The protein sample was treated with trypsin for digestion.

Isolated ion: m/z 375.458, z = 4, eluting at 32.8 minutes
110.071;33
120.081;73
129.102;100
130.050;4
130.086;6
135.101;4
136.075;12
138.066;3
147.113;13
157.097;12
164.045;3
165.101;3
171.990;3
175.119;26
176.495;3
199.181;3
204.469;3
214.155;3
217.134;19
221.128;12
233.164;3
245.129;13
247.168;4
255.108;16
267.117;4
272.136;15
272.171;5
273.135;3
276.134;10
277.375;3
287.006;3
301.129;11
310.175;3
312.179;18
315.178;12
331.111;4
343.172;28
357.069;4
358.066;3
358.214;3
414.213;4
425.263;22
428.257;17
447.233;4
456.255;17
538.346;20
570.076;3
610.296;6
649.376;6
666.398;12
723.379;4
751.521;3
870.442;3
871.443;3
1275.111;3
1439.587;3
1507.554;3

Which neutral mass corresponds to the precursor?
1497.803 Da, the result of (m/z minus 1.00728) times 4.

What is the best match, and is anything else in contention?
1. DRALETFQIIHR [confident]

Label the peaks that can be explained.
{"120.081": "F immonium", "110.071": "H immonium", "343.172": "b_3+", "175.119": "y_1+", "425.263": "y_3+", "538.346": "y_4+", "312.179": "y_2+", "456.255": "b_4+", "255.108": "b_2-NH3+", "272.136": "b_2+", "666.398": "y_5+", "315.178": "a_3+", "276.134": "FQ internal", "649.376": "y_5-NH3+"}

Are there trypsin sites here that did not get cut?
n = 1; after R2.

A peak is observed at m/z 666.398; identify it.
m/z 666.398 is identified as y_5+, representing the last 5 residues (QIIHR), charge 1+.